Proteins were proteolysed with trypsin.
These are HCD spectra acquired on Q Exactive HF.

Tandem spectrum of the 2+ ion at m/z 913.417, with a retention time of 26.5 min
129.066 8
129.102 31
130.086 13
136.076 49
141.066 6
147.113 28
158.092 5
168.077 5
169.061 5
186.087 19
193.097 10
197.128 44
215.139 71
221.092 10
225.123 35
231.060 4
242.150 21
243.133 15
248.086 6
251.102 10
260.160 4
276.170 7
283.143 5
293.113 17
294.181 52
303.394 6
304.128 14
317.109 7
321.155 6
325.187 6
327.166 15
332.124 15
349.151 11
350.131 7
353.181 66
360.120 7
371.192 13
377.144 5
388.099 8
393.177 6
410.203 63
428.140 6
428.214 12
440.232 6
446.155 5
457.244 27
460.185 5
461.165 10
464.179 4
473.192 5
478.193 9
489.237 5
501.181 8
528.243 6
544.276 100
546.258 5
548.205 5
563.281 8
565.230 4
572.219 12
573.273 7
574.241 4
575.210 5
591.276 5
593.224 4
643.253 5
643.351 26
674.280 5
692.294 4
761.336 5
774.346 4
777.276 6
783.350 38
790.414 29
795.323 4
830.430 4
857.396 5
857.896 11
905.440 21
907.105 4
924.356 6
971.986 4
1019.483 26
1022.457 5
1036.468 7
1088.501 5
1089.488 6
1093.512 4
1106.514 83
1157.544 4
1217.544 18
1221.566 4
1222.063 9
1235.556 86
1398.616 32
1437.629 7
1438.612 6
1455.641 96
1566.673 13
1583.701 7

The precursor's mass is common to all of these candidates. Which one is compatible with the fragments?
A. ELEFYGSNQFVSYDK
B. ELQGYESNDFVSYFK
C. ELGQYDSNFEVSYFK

(B)
Matched b and y ions by option: 3 for A, 17 for B and 11 for C.

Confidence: 99%
Ion assignments:
m/z 544.276: y4+
m/z 1455.641: y12+
m/z 1235.556: y10+
m/z 1106.514: y9+
m/z 215.139: a2+
m/z 353.181: b3-H2O+
m/z 410.203: b4-H2O+
m/z 294.181: y2+
m/z 136.076: Y immonium
m/z 783.350: y13-H2O++
m/z 225.123: b2-H2O+
m/z 1398.616: y11+
m/z 129.102: y1-H2O+
m/z 790.414: y6+
m/z 147.113: y1+
m/z 457.244: y3+
m/z 1019.483: y8+
m/z 643.351: y5+
m/z 242.150: internal LQ
m/z 905.440: y7+
m/z 186.087: internal QG
m/z 1217.544: y10-H2O+
m/z 293.113: internal YE
m/z 243.133: b2+
m/z 130.086: y1-NH3+
m/z 371.192: b3+
m/z 1566.673: y13-NH3+
m/z 428.214: b4+
m/z 349.151: internal QGY
m/z 221.092: internal GY
m/z 193.097: internal GY-CO
m/z 251.102: internal SY
m/z 478.193: internal QGYE
m/z 563.281: a5+
m/z 317.109: internal SND
m/z 1437.629: y12-H2O+
m/z 276.170: y2-H2O+
m/z 1583.701: y13+
m/z 1089.488: y9-NH3+
m/z 1438.612: y12-NH3+
m/z 377.144: internal NDF
m/z 591.276: b5+
m/z 446.155: internal ESND
m/z 1088.501: y9-H2O+
m/z 158.092: internal QG-CO
m/z 464.179: internal SNDF